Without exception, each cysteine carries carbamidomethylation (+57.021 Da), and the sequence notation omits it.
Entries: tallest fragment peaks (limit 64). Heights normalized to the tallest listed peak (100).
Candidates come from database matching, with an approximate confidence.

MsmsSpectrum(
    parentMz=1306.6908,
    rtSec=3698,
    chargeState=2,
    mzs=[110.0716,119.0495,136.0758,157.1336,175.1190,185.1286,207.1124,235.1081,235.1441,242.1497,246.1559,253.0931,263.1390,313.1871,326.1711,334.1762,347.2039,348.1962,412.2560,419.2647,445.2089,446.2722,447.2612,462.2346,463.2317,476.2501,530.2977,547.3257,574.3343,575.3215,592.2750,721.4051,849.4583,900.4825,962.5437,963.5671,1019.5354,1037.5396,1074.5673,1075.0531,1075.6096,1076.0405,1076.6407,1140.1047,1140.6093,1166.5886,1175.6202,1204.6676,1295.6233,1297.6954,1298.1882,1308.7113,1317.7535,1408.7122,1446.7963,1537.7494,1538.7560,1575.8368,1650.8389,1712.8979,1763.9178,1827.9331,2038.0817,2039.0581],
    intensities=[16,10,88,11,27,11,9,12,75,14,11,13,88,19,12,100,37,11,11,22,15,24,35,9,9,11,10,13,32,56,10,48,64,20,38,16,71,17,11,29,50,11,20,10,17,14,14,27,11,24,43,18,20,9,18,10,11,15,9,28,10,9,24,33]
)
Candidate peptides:
1) VYALQPLDHEELELLQFQVTAR [near certain]
Modified residues: none | Mass error: +0.9 ppm | Backbone bonds with an ion: 19 of 21
Fragment ions: 175.1190: y(1) +R | 246.1559: y(2) +A | 347.2039: y(3) +T | 446.2722: y(4) +V | 574.3343: y(5) +Q | 721.4051: y(6) +F | 849.4583: y(7) +Q | 962.5437: y(8) +L | 1204.6676: y(10) +EL | 1317.7535: y(11) +L | 1446.7963: y(12) +E | 1575.8368: y(13) +E | 1712.8979: y(14) +H | 1827.9331: y(15) +D | 1019.5354: y(17)^2 +PL | 1140.1047: y(19)^2 +LQ | 1175.6202: y(20)^2 +A | 263.1390: b(2) +VY | 334.1762: b(3) +A | 447.2612: b(4) +L | 575.3215: b(5) +Q | 900.4825: b(8) +PLD | 1037.5396: b(9) +H | 1166.5886: b(10) +E | 1295.6233: b(11) +E | 1408.7122: b(12) +L | 1537.7494: b(13) +E | 1650.8389: b(14) +L | 1763.9178: b(15) +L | 2039.0581: b(17) +QF | 1074.5673: y(18)-18^2 | 1075.0531: b(18)-18^2 | 235.1441: a(2) | 419.2647: a(4) | 547.3257: a(5) | 1297.6954: p-18^2 | 1298.1882: p-17^2 | 157.1336: internal-AL-28 | 185.1286: internal-AL | 207.1124: internal-YA-28 | 235.1081: internal-YA | 242.1497: internal-LQ | 253.0931: internal-DH | 313.1871: internal-ALQ | 326.1711: internal-PLD | 463.2317: internal-PLDH | 476.2501: internal-YALQ | 592.2750: internal-PLDHE | 110.0716: imm. H | 136.0758: imm. Y | 1140.6093: y(19)^2+i | 1538.7560: b(13)+i

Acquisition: Sampled organism(s): Homo sapiens. Enzyme: trypsin. Fragmentation type: HCD.